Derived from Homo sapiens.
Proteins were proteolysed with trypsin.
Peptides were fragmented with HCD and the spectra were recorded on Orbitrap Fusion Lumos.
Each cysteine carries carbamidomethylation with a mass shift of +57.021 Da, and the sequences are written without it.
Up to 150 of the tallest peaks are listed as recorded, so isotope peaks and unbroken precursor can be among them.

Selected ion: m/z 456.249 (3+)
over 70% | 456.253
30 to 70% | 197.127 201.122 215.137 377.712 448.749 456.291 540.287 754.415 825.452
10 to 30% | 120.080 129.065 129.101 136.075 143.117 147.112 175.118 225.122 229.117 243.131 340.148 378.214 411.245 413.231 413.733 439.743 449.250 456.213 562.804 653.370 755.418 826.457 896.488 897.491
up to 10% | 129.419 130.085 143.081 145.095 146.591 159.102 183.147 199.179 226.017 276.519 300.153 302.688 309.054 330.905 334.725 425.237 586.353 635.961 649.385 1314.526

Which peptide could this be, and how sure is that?
EIDIAATLEHVR 99%

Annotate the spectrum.
448.749: y8++
201.122: int ID-CO
754.415: y6
540.287: y4
377.712: y6++
215.137: a2
825.452: y7
449.250: y8++ M+1
896.488: y8
653.370: y5
229.117: int ID
439.743: y8-H2O++
413.231: y7++
225.122: b2-H2O
826.457: y7 M+1
562.804: y10++
411.245: y3
340.148: b3-H2O
175.118: y1
413.733: y7++ M+1
897.491: y8 M+1
755.418: y6 M+1
378.214: y6++ M+1
243.131: b2
300.153: int DIA
143.081: int AA

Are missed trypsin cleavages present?
No.